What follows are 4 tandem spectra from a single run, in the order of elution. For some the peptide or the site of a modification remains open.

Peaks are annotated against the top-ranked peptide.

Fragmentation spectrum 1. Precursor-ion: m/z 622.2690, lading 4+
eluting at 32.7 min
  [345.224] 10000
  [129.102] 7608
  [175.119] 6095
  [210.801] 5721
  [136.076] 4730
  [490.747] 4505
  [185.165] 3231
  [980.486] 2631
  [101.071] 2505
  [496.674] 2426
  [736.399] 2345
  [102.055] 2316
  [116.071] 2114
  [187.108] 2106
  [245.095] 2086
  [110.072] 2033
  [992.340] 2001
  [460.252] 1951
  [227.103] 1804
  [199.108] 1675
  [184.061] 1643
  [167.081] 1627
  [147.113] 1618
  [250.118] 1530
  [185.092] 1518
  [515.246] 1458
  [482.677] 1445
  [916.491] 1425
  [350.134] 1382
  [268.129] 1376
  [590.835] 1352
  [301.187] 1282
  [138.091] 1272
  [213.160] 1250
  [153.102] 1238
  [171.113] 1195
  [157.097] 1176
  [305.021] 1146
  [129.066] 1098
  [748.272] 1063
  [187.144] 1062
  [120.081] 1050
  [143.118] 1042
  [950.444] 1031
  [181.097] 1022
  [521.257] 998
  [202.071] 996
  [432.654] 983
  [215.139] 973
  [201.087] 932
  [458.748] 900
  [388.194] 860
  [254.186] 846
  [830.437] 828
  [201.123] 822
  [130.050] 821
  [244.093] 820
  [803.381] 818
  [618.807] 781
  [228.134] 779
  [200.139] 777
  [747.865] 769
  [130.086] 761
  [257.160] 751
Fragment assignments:
y1	175.119
y3	345.224
y4	460.252
y6	736.399
y8	980.486
y8++	490.747
y13++	747.865
b6	748.272
b8	992.340
b8++	496.674
y2-NH3	257.160
y8-CH4SO	916.491
y8-CH4SO++	458.748
y14-H2O++	803.381
int. YDA	350.134
int. PSTTQ	515.246
Q immonium	101.071
E immonium	102.055
H immonium	110.072
Y immonium	136.076
Interpretation: YGHNEM[+15.9949]DEPSTTQPM[+15.9949]LYDAVR 90%
Precursor error: -2.3 ppm | Order not shown by the fragments: Y1-M6, D7-E8, P9-Q13, P14-M15, L16-Y17, A19-V20

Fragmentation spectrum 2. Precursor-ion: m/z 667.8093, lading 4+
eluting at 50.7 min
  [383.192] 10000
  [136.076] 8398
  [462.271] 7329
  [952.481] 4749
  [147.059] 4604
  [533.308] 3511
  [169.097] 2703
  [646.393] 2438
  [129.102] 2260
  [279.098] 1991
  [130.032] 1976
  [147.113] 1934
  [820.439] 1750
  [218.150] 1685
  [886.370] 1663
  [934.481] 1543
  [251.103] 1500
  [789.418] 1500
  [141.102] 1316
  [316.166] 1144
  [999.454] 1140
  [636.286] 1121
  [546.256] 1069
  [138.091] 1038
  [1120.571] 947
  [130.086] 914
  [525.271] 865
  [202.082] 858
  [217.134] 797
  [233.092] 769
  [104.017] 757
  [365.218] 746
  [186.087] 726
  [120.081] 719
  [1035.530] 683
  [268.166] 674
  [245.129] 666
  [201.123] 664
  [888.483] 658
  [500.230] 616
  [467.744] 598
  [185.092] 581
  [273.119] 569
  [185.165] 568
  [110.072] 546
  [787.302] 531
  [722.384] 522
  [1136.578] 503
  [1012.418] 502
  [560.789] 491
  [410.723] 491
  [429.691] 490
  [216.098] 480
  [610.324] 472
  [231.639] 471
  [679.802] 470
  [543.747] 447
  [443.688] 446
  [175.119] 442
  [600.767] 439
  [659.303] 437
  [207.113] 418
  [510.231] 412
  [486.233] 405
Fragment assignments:
y1	147.113
y2	218.150
y3	365.218
y4	462.271
y4++	231.639
y5	533.308
y6	646.393
y7	820.439
y7++	410.723
y8	934.481
y8++	467.744
y9	1035.530
y10	1136.578
b2	279.098
b7	787.302
b8	886.370
b8++	443.688
b9	999.454
b9++	500.230
b10++	543.747
b11++	600.767
b12++	636.286
b13++	679.802
y1-H2O	129.102
y1-NH3	130.086
y2-NH3	201.123
a2	251.103
int. AP-CO	141.102
int. AP	169.097
int. AN	186.087
int. SN	202.082
int. TN	216.098
int. PF-CO	217.134
int. PF	245.129
int. SNA	273.119
int. APF	316.166
H immonium	110.072
F immonium	120.081
Y immonium	136.076
Interpretation: YDAANHDVISNASC[+71.0371]TTNC[+71.0371]LAPFAK 90%

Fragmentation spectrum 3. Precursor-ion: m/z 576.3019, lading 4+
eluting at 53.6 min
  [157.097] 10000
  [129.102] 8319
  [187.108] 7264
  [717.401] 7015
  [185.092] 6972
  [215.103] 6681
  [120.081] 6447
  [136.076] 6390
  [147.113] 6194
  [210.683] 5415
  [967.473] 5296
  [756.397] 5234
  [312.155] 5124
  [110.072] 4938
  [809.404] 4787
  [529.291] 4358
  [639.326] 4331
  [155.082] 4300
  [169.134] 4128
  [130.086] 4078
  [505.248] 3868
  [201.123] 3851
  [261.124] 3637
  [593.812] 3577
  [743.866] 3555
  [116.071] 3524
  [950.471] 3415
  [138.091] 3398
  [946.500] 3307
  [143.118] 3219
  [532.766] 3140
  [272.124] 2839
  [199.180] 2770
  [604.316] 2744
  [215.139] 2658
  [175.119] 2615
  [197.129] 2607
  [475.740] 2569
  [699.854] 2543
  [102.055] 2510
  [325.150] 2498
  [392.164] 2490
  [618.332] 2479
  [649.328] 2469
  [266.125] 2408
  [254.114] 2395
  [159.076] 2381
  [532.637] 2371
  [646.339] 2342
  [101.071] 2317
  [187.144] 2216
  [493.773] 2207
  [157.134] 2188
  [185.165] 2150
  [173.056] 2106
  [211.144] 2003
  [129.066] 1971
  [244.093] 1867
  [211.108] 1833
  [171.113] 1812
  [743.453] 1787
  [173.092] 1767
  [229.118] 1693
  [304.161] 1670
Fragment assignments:
y1	147.113
y7	743.453
y9++	493.773
y10++	529.291
y11++	593.812
y14++	743.866
b2	211.144
b4	505.248
b5	618.332
b6	717.401
y1-H2O	129.102
y1-NH3	130.086
y12-NH3++	649.328
int. VGD	272.124
int. PYM	392.164
int. PYMLV	604.316
Q immonium	101.071
E immonium	102.055
Y immonium	136.076
Interpretation: IPYMLVVGDQEAENGAVNVRK 99%
Precursor error: -0.1 ppm | Order not shown by the fragments: I1-P2, Y3-M4, G8-Q10, E13-N14, G15-R20

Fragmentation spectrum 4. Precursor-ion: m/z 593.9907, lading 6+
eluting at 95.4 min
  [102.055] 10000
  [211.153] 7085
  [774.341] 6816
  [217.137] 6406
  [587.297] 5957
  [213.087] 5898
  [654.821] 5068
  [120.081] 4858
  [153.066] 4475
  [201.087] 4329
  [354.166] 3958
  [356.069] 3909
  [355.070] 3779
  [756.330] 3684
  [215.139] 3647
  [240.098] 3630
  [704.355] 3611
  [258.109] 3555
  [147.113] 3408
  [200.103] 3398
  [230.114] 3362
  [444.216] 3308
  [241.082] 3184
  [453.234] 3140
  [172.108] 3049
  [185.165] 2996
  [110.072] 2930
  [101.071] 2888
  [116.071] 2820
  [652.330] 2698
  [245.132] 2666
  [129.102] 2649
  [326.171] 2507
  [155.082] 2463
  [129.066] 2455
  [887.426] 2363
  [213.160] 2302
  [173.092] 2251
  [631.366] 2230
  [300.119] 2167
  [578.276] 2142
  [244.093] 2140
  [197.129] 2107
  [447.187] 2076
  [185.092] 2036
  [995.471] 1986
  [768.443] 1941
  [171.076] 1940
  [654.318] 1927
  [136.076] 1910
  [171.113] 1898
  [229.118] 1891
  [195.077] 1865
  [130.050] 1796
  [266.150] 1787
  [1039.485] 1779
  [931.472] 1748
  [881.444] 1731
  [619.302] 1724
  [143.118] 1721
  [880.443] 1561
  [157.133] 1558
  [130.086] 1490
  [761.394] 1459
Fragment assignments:
y1	147.113
b2	200.103
b7	774.341
b8	887.426
y1-H2O	129.102
y1-NH3	130.086
b7-H2O	756.330
a1	101.071
a2	172.108
E immonium	102.055
F immonium	120.081
Y immonium	136.076
Interpretation: QAPSFDQLSTEVEILETGIKVVDLLAPYIKGGK 60%

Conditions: This sample is of Bacillus subtilis subsp. subtilis str. 168 origin. Whole-cell crosslinking mass spectrometry maps protein-protein interactions in Bacillus subtilis. Cells were crosslinked in suspension with the cleavable crosslinker DSSO, lysed, and this dataset covers the cell debris (insoluble) proteome, digested, enriched and fractionated by strong cation exchange and peptide size exclusion chromatography. Interactions were used to validate AlphaFold-Multimer structural models. In-cell DSSO crosslinking, lysis, insoluble debris fraction, tryptic digestion, SCX enrichment/fractionation then peptide SEC; LC-MS/MS on Q Exactive HF with Ultimate 3000 UHPLC. Sample conditions: strain: 168; material: cell debris (insoluble fraction); treatment: in-cell crosslinking with DSSO; fraction: SCX 6, SEC 8. The peptides result from digestion with trypsin. Tandem mass spectra were obtained on Q Exactive HF.